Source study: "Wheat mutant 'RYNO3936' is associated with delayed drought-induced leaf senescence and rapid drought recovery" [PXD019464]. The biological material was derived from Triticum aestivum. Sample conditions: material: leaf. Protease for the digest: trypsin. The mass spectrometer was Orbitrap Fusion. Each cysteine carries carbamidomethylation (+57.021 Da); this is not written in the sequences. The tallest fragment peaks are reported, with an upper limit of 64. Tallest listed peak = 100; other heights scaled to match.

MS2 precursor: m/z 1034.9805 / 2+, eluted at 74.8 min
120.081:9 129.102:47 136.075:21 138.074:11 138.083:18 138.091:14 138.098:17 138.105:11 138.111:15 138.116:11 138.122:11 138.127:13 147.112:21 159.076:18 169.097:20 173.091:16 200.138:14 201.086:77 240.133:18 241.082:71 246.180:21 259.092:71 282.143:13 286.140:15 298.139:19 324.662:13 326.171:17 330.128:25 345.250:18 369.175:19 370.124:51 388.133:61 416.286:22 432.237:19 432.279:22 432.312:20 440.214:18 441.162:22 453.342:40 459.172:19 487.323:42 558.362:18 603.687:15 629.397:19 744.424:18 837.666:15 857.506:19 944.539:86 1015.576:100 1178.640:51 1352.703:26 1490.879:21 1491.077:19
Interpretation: AEEEEESSYASIDAAAAVVK
Confidence: very high, 99%
Could also be: none
Chemical formula: C87H137N21O37
Mass error: -1.0 ppm
Cleavages seen: 16 of 19
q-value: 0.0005
Observed mass: 2067.946 Da
Residues the ladder does not order: A1-E2
Peaks accounted for:
120.081 9 n/a
129.102 47 y1-H2O
136.075 21 Imm-Y
138.074 11 n/a
138.083 18 n/a
138.091 14 n/a
138.098 17 n/a
138.105 11 n/a
138.111 15 n/a
138.116 11 n/a
138.122 11 n/a
138.127 13 n/a
147.112 21 y1
159.076 18 AS internal
169.097 20 n/a
173.091 16 a2
200.138 14 n/a
201.086 77 b2
240.133 18 n/a
241.082 71 EE-H2O internal
246.180 21 y2
259.092 71 EE internal
282.143 13 n/a
286.140 15 n/a
298.139 19 n/a
324.662 13 n/a
326.171 17 n/a
330.128 25 b3
345.250 18 y3
369.175 19 n/a
370.124 51 EEE-H2O internal
388.133 61 EEE internal
416.286 22 y4
432.237 19 n/a
432.279 22 n/a
432.312 20 n/a
440.214 18 n/a
441.162 22 b4-H2O
453.342 40 n/a
459.172 19 b4
487.323 42 y5
558.362 18 y6
603.687 15 n/a
629.397 19 y7
744.424 18 y8
837.666 15 n/a
857.506 19 y9
944.539 86 y10
1015.576 100 y11
1178.640 51 y12
1352.703 26 y14
1490.879 21 n/a
1491.077 19 n/a